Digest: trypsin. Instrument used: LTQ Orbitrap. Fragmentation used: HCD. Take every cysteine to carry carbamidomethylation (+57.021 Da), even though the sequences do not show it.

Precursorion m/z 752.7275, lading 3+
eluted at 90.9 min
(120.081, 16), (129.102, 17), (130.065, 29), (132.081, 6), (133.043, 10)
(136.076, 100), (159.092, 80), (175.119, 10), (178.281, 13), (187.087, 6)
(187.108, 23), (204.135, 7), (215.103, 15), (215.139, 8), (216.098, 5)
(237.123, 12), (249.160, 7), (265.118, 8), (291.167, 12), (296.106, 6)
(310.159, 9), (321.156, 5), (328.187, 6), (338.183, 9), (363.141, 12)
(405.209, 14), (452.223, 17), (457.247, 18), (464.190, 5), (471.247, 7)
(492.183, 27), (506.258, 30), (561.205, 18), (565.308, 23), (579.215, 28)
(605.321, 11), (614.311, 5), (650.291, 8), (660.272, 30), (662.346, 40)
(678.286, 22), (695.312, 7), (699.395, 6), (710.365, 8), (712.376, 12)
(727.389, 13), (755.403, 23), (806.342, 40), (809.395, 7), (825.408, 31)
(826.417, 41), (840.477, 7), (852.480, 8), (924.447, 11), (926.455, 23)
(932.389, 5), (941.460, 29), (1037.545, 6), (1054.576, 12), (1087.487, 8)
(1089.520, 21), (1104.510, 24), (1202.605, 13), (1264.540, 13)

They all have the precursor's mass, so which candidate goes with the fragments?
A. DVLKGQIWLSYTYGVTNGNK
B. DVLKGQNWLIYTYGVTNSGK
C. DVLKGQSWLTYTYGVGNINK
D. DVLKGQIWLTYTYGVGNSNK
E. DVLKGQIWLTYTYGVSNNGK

B = DVLKGQNWLIYTYGVTNSGK.

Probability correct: 99%
Marked peaks: [(129.102, "y1-H2O"), (136.076, "immonium Y"), (159.092, "immonium W"), (187.108, "a2"), (204.135, "y2"), (215.103, "b2"), (216.098, "internal-TN"), (237.123, "internal-YT-CO"), (265.118, "internal-YT"), (291.167, "y3"), (328.187, "b3"), (405.209, "y4"), (471.247, "b8²⁺"), (506.258, "y5"), (605.321, "y6"), (662.346, "y7"), (755.403, "b7"), (825.408, "y8"), (826.417, "b14²⁺"), (924.447, "b8-NH3"), (926.455, "y9"), (1037.545, "b9-NH3"), (1054.576, "b9"), (1089.520, "y10"), (1202.605, "y11")]